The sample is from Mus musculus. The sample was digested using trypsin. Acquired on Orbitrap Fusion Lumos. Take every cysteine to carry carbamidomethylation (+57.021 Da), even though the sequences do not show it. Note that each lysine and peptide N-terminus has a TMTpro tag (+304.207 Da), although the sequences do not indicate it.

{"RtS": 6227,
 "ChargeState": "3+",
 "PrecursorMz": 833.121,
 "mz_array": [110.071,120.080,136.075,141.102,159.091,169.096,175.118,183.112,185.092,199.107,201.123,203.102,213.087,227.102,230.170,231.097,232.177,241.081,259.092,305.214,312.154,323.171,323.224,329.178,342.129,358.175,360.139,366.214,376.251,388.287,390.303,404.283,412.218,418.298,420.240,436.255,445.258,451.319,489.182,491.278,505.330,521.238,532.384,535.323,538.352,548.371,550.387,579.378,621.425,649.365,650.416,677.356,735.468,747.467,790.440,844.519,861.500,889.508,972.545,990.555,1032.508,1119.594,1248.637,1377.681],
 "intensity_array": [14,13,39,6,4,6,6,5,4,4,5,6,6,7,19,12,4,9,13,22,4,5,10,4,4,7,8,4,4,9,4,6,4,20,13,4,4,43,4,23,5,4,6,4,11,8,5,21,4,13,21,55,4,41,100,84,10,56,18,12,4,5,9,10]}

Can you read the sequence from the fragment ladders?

With m/z 833.121 and charge 3+, the precursor has a neutral mass of 2496.341 Da.

The y ions, taken from the C-terminus, build up from water plus a proton (19.018):
y1 451.319: +432.301 = K(+304.21)
y ion 579.378: +128.059 = a mass that would fit Q, or A + G
y ion 650.416: +71.038 = A
y ion 747.467: +97.051 = P
y ion 844.519: +97.052 = P
The whole peptide (MH+) lies 1652.83 above the last y ion, matching an unassigned stretch

b series (read from the N-terminus; start 1.007, a proton):
b1 420.240: +419.233 = D with the terminal +304.21
b2 491.278: +71.038 = A
b3 677.356: +186.078 = W
b4 790.440: +113.084 = L/I
b5 889.508: +99.068 = V
b6 990.555: +101.047 = T
b7 1119.594: +129.039 = E
b8 1248.637: +129.043 = E
b9 1377.681: +129.044 = E

Between the cleavages of b 1377.681 and y 844.519, by the precursor mass: 276.16 = a mass that would fit L/I + Y

Partial sequence: DAWLVTEEE<276.16>PPA<128.059>K. Read L as L or I.

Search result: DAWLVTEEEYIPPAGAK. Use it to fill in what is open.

276.16 Da is YI, whose residues add up to 276.147.
128.059 Da is GA, whose residues add up to 128.059.
The peptide's calculated mass is 2496.340 Da.

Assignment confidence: 99%
Peaks accounted for: 790.440 = b4; 844.519 = y6; 889.508 = b5; 677.356 = b3; 451.319 = y1; 747.467 = y5; 136.075 = imm(Y); 491.278 = b2; 305.214 = tag ion; 579.378 = y3; 650.416 = y4; 972.545 = b6-18; 420.240 = b1; 649.365 = a3; 259.092 = EE internal; 990.555 = b6; 231.097 = TE internal; 1377.681 = b9; 1248.637 = b8; 241.081 = EE-18 internal; 360.139 = TEE internal; 213.087 = TE-18 internal; 169.096 = PA internal; 203.102 = TE-28 internal; 141.102 = PA-28 internal; 183.112 = VT-18 internal; 201.123 = VT internal; 323.171 = PPAG internal; 505.330 = y2-17; 1119.594 = b7; 342.129 = TEE-18 internal; 489.182 = TEEE internal; 159.091 = imm(W)